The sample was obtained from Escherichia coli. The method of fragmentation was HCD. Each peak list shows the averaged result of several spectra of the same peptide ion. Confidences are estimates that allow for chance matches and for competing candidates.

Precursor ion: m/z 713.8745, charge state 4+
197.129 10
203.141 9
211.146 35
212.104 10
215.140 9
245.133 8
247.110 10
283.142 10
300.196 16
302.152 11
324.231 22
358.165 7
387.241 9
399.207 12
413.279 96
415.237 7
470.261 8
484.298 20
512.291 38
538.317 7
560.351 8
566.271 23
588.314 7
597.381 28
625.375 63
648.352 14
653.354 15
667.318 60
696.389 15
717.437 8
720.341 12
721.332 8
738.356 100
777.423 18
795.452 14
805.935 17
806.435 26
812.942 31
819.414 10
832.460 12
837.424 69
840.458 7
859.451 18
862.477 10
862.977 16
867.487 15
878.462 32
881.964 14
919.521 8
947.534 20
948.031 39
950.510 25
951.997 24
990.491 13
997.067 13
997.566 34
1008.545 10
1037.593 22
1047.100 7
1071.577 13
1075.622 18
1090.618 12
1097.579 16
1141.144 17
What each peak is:
566.271: y4
667.318: y5
738.356: y6
837.424: y7
950.510: y8
1097.579: y9
717.437: b6
832.460: b7
777.423: b14++
812.942: b15++
878.462: b16++
951.997: b17++
1008.545: b18++
720.341: y6-H2O
721.332: y6-NH3
819.414: y7-H2O
283.142: int(PNA)
Match: IKNLTFN[Deamidated]GKPIDPNAMFLVATNNYR (0.85)
PTMs: deamidation on N7
Formula: C129H202N34O37S
Calculated mass: 2851.4691 Da
Explained intensity: 36%
Backbone bonds with an ion: 10 of 24
From protein: 2',3'-cyclic-nucleotide 2'-phosphodiesterase/3'-nucleotidase (cpdB, P08331)
Protein's organism: Escherichia coli
Stretches of unproven order: I1-F6, G8-N14, N22-R25